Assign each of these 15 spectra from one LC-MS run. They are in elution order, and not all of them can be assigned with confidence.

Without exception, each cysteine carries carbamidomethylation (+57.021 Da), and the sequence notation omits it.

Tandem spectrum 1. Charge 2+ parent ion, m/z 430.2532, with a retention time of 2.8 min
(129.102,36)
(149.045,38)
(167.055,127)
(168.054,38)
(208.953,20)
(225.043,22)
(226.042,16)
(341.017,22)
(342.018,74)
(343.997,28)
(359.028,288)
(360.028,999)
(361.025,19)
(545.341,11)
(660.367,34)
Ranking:
- AKDKELR (90%)
Explained peaks: 545.341 y4+, 660.367 y5+

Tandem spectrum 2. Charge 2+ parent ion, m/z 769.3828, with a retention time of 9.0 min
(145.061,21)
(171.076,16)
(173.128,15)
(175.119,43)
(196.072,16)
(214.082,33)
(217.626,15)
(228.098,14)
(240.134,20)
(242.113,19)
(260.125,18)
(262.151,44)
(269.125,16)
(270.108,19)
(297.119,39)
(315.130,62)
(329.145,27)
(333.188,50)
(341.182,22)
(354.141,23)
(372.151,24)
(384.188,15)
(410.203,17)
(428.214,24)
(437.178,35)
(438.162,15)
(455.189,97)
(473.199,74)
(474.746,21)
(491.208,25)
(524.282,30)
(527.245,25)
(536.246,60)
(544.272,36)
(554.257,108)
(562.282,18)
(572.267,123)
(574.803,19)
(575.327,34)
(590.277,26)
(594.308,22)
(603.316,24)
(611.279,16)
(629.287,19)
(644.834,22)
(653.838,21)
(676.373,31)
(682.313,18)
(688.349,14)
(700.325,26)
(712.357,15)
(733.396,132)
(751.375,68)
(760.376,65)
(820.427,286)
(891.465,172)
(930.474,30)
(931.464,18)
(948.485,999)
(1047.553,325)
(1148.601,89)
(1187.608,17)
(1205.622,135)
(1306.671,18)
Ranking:
- GSSTGTVGASGTK[GG]ASR (99%)
Explained peaks: 145.061 b2+, 175.119 y1+, 214.082 b3-H2O+, 242.113 internal TGT-H2O, 260.125 internal TGT, 262.151 y2+, 315.130 b4-H2O+, 333.188 y3+, 372.151 b5-H2O+, 473.199 b6-H2O+, 474.746 y9++, 491.208 b6+, 524.282 y10++, 562.282 a7+, 572.267 b7-H2O+, 574.803 y11++, 575.327 y4+, 590.277 b7+, 594.308 y12-H2O++, 603.316 y12++, 629.287 b8-H2O+, 644.834 y13-H2O++, 653.838 y13++, 676.373 y5+, 688.349 y14-H2O++, 700.325 b9-H2O+, 733.396 y6+, 760.376 parent-H2O++, 820.427 y7+, 891.465 y8+, 930.474 y9-H2O+, 931.464 y9-NH3+, 948.485 y9+, 1047.553 y10+, 1148.601 y11+, 1187.608 y12-H2O+, 1205.622 y12+, 1306.671 y13+

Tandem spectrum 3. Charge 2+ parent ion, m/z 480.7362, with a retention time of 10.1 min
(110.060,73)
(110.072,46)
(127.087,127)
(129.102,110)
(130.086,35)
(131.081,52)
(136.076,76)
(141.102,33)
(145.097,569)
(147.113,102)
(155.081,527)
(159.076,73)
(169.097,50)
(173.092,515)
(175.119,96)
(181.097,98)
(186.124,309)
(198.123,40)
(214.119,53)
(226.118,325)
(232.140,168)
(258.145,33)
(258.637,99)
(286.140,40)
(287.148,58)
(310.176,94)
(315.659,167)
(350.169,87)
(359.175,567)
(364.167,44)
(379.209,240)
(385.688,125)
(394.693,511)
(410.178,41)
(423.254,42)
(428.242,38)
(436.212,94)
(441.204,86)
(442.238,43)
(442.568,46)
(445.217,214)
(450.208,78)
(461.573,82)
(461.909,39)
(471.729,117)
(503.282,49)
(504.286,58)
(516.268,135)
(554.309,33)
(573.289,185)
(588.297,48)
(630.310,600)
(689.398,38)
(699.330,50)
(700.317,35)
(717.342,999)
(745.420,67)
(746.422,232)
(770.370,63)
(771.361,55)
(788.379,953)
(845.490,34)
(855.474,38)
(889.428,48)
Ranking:
- ATASGGHFGR (99%)
Explained peaks: 110.072 H immonium, 131.081 internal AS-CO, 145.097 a2+, 155.081 b2-H2O+, 159.076 internal AS, 173.092 b2+, 175.119 y1+, 226.118 b3-H2O+, 232.140 y2+, 287.148 y5++, 315.659 y6++, 350.169 y7-H2O++, 359.175 y7++, 379.209 y3+, 385.688 y8-H2O++, 394.693 y8++, 436.212 y9-H2O++, 445.217 y9++, 471.729 parent-H2O++, 516.268 y4+, 573.289 y5+, 630.310 y6+, 699.330 y7-H2O+, 700.317 y7-NH3+, 717.342 y7+, 770.370 y8-H2O+, 788.379 y8+, 889.428 y9+

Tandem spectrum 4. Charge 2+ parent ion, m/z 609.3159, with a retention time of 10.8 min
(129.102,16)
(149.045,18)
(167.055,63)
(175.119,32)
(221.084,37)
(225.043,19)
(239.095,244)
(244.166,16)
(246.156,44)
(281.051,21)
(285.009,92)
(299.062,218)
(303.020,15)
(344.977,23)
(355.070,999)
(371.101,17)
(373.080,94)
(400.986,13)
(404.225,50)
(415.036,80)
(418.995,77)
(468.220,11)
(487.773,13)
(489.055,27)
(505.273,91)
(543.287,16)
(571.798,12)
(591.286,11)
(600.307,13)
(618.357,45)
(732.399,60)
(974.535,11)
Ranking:
- ENK[GG]NLTGTAR (90%)
Explained peaks: 175.119 y1+, 246.156 y2+, 404.225 y4+, 468.220 b3-H2O+, 487.773 y8++, 505.273 y5+, 600.307 parent-H2O++, 618.357 y6+, 732.399 y7+, 974.535 y8+

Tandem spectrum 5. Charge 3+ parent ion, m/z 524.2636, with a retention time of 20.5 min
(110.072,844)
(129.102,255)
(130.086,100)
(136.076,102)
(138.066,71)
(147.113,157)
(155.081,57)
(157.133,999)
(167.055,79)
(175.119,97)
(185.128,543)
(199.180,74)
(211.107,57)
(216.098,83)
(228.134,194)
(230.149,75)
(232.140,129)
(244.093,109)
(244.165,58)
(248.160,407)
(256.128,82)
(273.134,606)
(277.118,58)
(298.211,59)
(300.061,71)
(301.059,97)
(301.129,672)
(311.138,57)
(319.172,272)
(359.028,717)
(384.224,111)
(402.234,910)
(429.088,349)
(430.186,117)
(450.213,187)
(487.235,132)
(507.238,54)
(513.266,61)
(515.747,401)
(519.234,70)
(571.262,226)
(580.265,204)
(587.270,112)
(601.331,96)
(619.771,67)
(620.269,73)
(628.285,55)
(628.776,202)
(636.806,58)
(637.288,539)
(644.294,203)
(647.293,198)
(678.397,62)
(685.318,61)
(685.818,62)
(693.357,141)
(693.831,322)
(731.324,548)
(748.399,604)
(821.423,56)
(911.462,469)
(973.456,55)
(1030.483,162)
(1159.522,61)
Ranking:
- AIINEGK[GG]SGHMSGR (99%)
Explained peaks: 110.072 H immonium, 157.133 a2+, 175.119 y1+, 185.128 b2+, 216.098 internal NE-CO, 228.134 internal IN, 232.140 y2+, 244.093 internal NE, 298.211 b3+, 319.172 y3+, 450.213 y4+, 487.235 y8++, 515.747 y9++, 571.262 y10-H2O++, 580.265 y10++, 587.270 y5+, 628.285 y11-H2O++, 628.776 y11-NH3++, 637.288 y11++, 644.294 y6+, 685.318 y12-NH3++, 685.818 y12-NH3++ isotope, 693.831 y12++, 731.324 y7+, 973.456 y8+, 1030.483 y9+, 1159.522 y10+
Looks chimeric with: HYFAQPGTK (2+, m/z 524.76): 147.113 y1+, 248.160 y2+, 301.129 b2+, 402.234 y4+, 519.234 b4+, 601.331 y6+, 647.293 b5+, 748.399 y7+, 911.462 y8+

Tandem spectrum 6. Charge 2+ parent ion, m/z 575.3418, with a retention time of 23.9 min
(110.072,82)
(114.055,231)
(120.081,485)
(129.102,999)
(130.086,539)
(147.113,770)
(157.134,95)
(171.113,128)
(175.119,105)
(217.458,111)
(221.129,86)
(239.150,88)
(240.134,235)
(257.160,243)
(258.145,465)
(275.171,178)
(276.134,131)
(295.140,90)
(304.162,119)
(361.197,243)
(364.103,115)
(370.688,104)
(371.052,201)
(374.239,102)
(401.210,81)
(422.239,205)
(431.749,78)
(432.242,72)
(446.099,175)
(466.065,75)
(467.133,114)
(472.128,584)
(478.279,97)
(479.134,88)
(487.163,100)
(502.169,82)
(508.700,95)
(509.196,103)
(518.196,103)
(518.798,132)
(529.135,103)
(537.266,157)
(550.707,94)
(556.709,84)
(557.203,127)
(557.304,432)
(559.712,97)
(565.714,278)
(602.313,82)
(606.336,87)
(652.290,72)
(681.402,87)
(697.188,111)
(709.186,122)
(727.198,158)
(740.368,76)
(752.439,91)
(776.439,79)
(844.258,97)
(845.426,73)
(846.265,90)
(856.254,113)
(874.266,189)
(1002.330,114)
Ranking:
- IGVQAHAVVQK (99%)
Explained peaks: 110.072 H immonium, 129.102 y1-H2O+, 130.086 y1-NH3+, 147.113 y1+, 171.113 b2+, 257.160 y2-H2O+, 258.145 y2-NH3+, 275.171 y2+, 374.239 y3+, 432.242 y8-NH3++, 518.798 y10++, 606.336 b6+, 681.402 y6+, 752.439 y7+, 776.439 b8+

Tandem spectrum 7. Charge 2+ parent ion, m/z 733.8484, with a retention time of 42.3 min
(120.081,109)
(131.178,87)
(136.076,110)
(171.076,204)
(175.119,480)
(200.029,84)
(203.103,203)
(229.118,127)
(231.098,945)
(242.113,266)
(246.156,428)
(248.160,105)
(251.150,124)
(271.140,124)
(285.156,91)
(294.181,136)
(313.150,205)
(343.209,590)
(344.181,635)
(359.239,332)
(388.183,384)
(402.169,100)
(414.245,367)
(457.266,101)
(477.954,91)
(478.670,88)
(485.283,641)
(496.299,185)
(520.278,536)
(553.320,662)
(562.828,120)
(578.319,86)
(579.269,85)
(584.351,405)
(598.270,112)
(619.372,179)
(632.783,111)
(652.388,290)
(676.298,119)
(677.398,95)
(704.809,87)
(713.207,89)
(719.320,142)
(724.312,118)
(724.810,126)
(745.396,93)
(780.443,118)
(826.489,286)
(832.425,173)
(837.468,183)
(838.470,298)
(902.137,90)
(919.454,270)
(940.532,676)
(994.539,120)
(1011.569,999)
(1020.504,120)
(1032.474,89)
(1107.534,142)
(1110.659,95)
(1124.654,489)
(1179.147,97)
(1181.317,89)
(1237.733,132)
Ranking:
- LDMSTSSNTGNLAR (90%)
Explained peaks: 175.119 y1+, 229.118 b2+, 246.156 y2+, 359.239 y3+, 745.396 y7+, 832.425 y8+, 919.454 y9+, 1020.504 y10+, 1107.534 y11+

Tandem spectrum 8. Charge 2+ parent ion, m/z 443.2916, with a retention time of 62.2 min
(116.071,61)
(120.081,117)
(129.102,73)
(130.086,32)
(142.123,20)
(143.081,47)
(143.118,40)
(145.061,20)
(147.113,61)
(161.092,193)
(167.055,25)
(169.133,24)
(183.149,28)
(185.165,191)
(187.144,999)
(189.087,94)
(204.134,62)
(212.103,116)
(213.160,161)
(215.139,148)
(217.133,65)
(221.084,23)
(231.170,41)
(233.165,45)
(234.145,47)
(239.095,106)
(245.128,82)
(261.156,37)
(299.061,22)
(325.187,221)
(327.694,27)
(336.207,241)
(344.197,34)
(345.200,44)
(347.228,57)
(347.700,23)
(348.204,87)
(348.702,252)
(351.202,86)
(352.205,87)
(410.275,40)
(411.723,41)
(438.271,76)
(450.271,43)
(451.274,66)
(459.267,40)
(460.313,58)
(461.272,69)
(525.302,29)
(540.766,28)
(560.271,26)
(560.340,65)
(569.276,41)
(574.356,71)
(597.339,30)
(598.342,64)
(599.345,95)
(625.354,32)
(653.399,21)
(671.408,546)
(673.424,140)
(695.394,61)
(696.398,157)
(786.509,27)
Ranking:
- VLLVLSGGK (90%)
Explained peaks: 129.102 y1-H2O+, 130.086 y1-NH3+, 147.113 y1+, 185.165 a2+, 204.134 y2+, 213.160 b2+, 261.156 y3+, 461.272 y5+, 560.340 y6+, 673.424 y7+, 786.509 y8+
Looks chimeric with: TLPNLLSK (2+, m/z 443.27): 215.139 b2+, 234.145 y2+, 347.228 y3+, 460.313 y4+, 574.356 y5+, 671.408 y6+

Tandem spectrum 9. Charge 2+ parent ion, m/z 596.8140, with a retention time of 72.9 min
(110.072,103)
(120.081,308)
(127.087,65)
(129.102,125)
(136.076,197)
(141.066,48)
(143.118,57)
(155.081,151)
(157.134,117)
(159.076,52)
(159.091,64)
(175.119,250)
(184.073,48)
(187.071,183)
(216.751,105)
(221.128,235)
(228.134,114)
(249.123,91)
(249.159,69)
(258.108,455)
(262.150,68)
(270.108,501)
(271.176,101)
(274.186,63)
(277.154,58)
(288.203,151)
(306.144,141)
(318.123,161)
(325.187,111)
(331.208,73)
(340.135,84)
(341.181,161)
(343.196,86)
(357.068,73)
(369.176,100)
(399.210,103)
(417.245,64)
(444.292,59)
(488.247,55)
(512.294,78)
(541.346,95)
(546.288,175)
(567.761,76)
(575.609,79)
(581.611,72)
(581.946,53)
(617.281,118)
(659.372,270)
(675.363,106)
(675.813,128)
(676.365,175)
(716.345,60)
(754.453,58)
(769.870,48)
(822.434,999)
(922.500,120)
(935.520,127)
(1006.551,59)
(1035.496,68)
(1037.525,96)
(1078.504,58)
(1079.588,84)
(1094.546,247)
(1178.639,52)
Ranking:
- ADAIYIEEIR (99%)
Explained peaks: 136.076 Y immonium, 159.076 a2+, 175.119 y1+, 187.071 b2+, 258.108 b3+, 271.176 y2-NH3+, 288.203 y2+, 417.245 y3+, 546.288 y4+, 659.372 y5+, 822.434 y6+, 935.520 y7+, 1006.551 y8+

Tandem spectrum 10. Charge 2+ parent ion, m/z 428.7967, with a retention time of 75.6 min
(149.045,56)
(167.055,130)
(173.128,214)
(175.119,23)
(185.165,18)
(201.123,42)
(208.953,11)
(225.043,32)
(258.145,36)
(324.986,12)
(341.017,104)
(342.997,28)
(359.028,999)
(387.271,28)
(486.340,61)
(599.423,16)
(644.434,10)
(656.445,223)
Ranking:
- LVLAIISK (60%)
Explained peaks: 185.165 a2+, 644.434 y6+
Looks chimeric with: SLGLVVLR (2+, m/z 428.78): 175.119 y1+, 201.123 b2+, 258.145 b3+, 387.271 y3+, 486.340 y4+, 599.423 y5+, 656.445 y6+

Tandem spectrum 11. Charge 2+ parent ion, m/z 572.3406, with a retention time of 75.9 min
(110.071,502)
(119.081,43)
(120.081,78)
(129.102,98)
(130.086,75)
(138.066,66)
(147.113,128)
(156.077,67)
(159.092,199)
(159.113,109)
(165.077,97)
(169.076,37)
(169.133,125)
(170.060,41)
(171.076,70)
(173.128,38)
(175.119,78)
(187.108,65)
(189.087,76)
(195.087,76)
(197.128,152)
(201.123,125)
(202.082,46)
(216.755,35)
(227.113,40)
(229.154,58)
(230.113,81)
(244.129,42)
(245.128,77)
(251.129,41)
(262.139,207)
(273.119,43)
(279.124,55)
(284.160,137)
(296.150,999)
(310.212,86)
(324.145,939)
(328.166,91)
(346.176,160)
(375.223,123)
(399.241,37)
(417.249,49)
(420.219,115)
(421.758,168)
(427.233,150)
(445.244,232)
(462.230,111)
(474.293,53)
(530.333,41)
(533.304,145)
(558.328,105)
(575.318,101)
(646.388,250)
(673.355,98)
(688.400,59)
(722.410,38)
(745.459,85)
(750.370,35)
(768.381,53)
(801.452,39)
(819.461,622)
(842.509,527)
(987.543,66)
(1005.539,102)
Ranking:
- STLPVLLSASR (99%)
Explained peaks: 171.076 b2-H2O+, 175.119 y1+, 189.087 b2+, 245.128 y2-NH3+, 284.160 b3-H2O+, 420.219 y4+, 421.758 y8++, 533.304 y5+, 646.388 y6+, 745.459 y7+, 842.509 y8+
Looks chimeric with: HWPFTVIDK (2+, m/z 571.80): 147.113 y1+, 262.139 y2+, 324.145 b2+, 375.223 y3+, 474.293 y4+, 722.410 y6+, 768.381 b6+, 819.461 y7+, 1005.539 y8+

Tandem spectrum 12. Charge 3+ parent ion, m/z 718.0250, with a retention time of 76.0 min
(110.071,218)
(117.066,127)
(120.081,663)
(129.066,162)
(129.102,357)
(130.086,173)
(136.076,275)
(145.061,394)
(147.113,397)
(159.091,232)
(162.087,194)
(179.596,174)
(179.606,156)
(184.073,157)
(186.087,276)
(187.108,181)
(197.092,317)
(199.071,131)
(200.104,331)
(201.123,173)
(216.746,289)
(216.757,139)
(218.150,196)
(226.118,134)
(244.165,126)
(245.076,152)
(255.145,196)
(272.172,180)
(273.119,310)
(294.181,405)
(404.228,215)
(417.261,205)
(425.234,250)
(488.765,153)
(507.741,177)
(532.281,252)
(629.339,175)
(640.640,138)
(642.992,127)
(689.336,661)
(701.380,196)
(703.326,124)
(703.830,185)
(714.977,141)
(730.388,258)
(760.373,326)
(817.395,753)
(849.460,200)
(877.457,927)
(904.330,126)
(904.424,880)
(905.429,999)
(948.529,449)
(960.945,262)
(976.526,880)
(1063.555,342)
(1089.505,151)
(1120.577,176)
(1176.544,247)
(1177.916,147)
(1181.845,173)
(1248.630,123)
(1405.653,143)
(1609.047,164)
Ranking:
- LFRPDTFVSGQSGAGNNWAK (99%)
Explained peaks: 117.066 internal SG-CO, 120.081 F immonium, 129.066 internal GA, 129.102 y1-H2O+, 130.086 y1-NH3+, 145.061 internal SG, 147.113 y1+, 159.091 W immonium, 186.087 internal GQ, 187.108 internal VS, 201.123 y2-NH3+, 218.150 y2+, 273.119 internal SGQ, 404.228 y3+, 417.261 b3+, 488.765 b8++, 507.741 y10-H2O++, 532.281 b9++, 629.339 b5+, 689.336 y6+, 703.326 y14-NH3++, 703.830 y14-NH3++ isotope, 730.388 b6+, 760.373 y7+, 817.395 y8+, 849.460 a7+, 877.457 b7+, 904.424 y9+, 905.429 y9+ isotope, 948.529 a8+, 976.526 b8+, 1063.555 b9+, 1089.505 y11+, 1120.577 b10+, 1176.544 y12+, 1248.630 b11+, 1405.653 y14-NH3+

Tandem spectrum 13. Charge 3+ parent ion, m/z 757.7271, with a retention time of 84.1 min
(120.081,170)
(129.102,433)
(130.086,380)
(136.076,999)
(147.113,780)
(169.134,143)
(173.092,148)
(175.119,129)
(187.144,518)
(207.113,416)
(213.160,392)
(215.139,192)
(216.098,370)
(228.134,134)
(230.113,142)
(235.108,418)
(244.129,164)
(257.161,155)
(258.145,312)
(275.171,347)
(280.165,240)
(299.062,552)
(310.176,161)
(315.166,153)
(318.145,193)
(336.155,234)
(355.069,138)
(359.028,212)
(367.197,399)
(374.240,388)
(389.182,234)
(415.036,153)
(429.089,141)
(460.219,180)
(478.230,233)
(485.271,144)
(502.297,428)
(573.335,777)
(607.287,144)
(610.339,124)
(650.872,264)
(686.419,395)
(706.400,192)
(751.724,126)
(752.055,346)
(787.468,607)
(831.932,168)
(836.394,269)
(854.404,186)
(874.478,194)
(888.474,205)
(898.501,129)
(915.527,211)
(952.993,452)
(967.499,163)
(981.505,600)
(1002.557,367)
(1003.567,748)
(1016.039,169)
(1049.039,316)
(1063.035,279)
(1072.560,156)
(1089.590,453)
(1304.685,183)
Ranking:
- YATAAFTGALSQSSQTLAQVQK (99%)
Explained peaks: 120.081 F immonium, 129.102 y1-H2O+, 130.086 y1-NH3+, 136.076 Y immonium, 147.113 y1+, 173.092 internal AT, 187.144 internal TL-CO, 207.113 a2+, 215.139 internal TL, 216.098 internal SQ, 228.134 internal QV, 230.113 internal QT, 235.108 b2+, 244.129 internal ATA, 257.161 y2-H2O+, 258.145 y2-NH3+, 275.171 y2+, 315.166 internal ATAA, 318.145 b3-H2O+, 336.155 b3+, 374.240 y3+, 389.182 b4-H2O+, 460.219 b5-H2O+, 478.230 b5+, 485.271 y4-NH3+, 502.297 y4+, 573.335 y5+, 607.287 b6-H2O+, 686.419 y6+, 751.724 parent-H2O+++, 752.055 parent-NH3+++, 787.468 y7+, 836.394 b9-H2O+, 854.404 b9+, 888.474 y17-H2O++, 898.501 y8-NH3+, 915.527 y8+, 1002.557 y9+, 1072.560 y10-NH3+, 1089.590 y10+, 1304.685 y12+

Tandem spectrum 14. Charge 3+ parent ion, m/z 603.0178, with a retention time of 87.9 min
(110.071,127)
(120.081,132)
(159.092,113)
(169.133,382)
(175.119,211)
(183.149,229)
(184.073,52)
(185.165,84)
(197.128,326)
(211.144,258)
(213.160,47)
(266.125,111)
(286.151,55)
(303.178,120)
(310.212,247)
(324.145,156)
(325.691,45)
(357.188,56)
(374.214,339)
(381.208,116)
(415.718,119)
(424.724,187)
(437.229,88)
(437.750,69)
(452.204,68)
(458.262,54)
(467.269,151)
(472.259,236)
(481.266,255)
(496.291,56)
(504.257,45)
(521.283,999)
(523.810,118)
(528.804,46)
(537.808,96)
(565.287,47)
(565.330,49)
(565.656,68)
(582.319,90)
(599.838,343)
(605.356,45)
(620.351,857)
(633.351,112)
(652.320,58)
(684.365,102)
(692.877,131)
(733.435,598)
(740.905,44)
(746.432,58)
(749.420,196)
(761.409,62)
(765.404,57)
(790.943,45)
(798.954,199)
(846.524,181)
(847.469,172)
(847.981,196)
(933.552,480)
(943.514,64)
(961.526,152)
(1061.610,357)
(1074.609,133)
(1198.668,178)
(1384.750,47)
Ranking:
- LPVLWHQSLLVFAQR (99%)
Explained peaks: 110.071 H immonium, 120.081 F immonium, 159.092 W immonium, 169.133 internal PV-CO, 175.119 y1+, 183.149 a2+, 185.165 internal VL-CO, 197.128 internal PV, 211.144 b2+, 213.160 internal VL, 266.125 internal HQ, 286.151 y2-NH3+, 303.178 y2+, 310.212 b3+, 324.145 internal WH, 357.188 y3-NH3+, 374.214 y3+, 437.229 internal LWH, 437.750 b7++, 452.204 internal WHQ, 472.259 b8-H2O++, 481.266 b8++, 496.291 internal PVLW, 504.257 y4-NH3+, 521.283 y4+, 528.804 b9-H2O++, 537.808 b9++, 565.287 internal LWHQ, 599.838 y10++, 620.351 y5+, 633.351 internal PVLWH, 684.365 y11-NH3++, 692.877 y11++, 733.435 y6+, 740.905 y12-NH3++, 746.432 b6+, 749.420 y12++, 761.409 internal PVLWHQ, 798.954 y13++, 846.524 y7+, 933.552 y8+, 943.514 b8-H2O+, 961.526 b8+, 1061.610 y9+, 1074.609 b9+, 1198.668 y10+, 1384.750 y11+

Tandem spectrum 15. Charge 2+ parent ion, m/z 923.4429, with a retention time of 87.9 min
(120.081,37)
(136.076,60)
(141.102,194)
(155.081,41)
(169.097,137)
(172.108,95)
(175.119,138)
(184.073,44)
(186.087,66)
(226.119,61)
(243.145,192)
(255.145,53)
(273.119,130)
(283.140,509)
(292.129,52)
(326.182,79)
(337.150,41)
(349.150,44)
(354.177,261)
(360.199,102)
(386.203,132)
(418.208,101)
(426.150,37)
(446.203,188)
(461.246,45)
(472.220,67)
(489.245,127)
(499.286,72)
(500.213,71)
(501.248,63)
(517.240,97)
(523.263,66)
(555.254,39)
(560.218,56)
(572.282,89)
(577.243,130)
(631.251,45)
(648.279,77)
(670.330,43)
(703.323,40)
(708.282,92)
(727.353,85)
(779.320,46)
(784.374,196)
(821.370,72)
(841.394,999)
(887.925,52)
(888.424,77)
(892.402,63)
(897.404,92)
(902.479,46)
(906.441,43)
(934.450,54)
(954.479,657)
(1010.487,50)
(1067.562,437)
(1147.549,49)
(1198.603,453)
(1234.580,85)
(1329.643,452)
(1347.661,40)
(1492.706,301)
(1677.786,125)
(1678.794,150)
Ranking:
- APGQYMMLLGGGFYGQR (99%)
Explained peaks: 120.081 F immonium, 136.076 Y immonium, 141.102 a2+, 155.081 internal PG, 169.097 b2+, 175.119 y1+, 186.087 internal GQ, 226.119 b3+, 283.140 internal PGQ, 292.129 internal QY, 326.182 a4+, 337.150 b4-NH3+, 349.150 internal GQY, 354.177 b4+, 360.199 y3+, 426.150 internal YMM, 446.203 internal PGQY, 489.245 a5+, 500.213 b5-NH3+, 517.240 b5+, 523.263 y4+, 577.243 internal PGQYM, 631.251 b6-NH3+, 648.279 b6+, 670.330 y5+, 708.282 internal PGQYMM, 727.353 y6+, 779.320 b7+, 784.374 y7+, 841.394 y8+, 887.925 y16++, 888.424 y16++ isotope, 892.402 b8+, 954.479 y9+, 1067.562 y10+, 1198.603 y11+, 1329.643 y12+, 1492.706 y13+, 1677.786 y15+, 1678.794 y15+ isotope

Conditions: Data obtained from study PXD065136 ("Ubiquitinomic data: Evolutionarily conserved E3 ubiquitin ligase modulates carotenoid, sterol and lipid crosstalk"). Derived from Phaffia rhodozyma. Conditions of this sample: strain: CBS 6938; genotype: wild type; material: cells; time: 12 h culture; extract: K-ε-GG ubiquitin remnant peptide enrichment. Protein digestion was performed with trypsin. MS instrument: Q Exactive HF-X | fragmentation: HCD.